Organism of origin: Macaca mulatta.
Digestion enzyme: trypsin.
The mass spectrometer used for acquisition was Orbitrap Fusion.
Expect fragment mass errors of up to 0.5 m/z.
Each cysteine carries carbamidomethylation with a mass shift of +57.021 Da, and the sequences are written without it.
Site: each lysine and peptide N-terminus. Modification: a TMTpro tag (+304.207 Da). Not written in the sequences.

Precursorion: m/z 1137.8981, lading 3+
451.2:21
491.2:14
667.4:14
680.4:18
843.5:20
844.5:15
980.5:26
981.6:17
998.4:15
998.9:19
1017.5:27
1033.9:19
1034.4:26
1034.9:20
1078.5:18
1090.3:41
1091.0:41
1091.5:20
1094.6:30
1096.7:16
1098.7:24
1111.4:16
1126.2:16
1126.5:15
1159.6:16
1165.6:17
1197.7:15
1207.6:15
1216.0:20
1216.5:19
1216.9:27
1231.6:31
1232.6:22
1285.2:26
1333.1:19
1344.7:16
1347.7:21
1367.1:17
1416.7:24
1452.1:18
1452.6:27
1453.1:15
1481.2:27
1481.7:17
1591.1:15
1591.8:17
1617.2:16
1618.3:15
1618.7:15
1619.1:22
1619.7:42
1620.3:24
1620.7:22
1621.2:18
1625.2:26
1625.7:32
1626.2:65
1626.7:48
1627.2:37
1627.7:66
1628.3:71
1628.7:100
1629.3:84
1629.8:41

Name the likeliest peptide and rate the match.
WQQGNTFSCSVMHEALHNHYTQK 90%

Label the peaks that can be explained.
451.2 [y1], 491.2 [b1], 680.4 [y3], 843.5 [y4], 980.5 [y5], 981.6 [y5 iso1], 998.9 [b14^2], 1034.4 [b15^2], 1091.0 [b16^2], 1094.6 [y6], 1159.6 [b17^2], 1207.6 [b18-H2O^2], 1216.9 [b18^2], 1231.6 [y7], 1232.6 [y7 iso1], 1285.2 [b19^2], 1333.1 [y20^2], 1344.7 [y8], 1481.2 [b22^2]

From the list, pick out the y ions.
y1, y3, y4, y5, y6, y7, y8 and y20.